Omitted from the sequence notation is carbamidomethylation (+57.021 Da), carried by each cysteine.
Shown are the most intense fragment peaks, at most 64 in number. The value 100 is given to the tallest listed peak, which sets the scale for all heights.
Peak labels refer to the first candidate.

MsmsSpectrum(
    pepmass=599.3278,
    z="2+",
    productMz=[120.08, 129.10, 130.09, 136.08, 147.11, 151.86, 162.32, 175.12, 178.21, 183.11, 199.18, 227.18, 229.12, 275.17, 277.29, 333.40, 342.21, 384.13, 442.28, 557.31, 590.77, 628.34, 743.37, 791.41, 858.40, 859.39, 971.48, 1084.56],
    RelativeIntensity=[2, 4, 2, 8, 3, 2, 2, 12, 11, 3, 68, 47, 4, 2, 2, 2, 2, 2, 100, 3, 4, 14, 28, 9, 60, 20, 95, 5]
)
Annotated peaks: 175.12 (y1); 199.18 (a2); 227.18 (b2); 229.12 (LD internal); 442.28 (y4); 557.31 (y5); 628.34 (y6); 743.37 (y7); 858.40 (y8); 971.48 (y9); 1084.56 (y10)
Sequences that fit:
1) LLLDDADPAVR	near certain, 99%
PTMs: none; Precursor error: +0.8 ppm; Matched intensity: 84%; Backbone bonds with an ion: 8 of 10; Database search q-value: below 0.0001; Measured neutral mass: 1196.641 Da; Order not shown by the fragments: P8-V10

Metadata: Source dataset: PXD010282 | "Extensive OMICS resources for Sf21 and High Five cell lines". The study covers Spodoptera frugiperda and Trichoplusia ni. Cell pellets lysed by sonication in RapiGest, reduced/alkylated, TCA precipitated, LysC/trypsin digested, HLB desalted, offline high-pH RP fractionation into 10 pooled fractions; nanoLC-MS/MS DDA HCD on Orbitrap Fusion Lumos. The sample: strain: High Five; material: cells; extract: tryptic peptides, high pH reversed-phase prefractionated; method: MaxQuant Andromeda peak list, HCD FTMS. Digestion of the proteins employed trypsin. Multiply charged fragments may be listed at their singly charged m/z, since the data were charge-deconvoluted.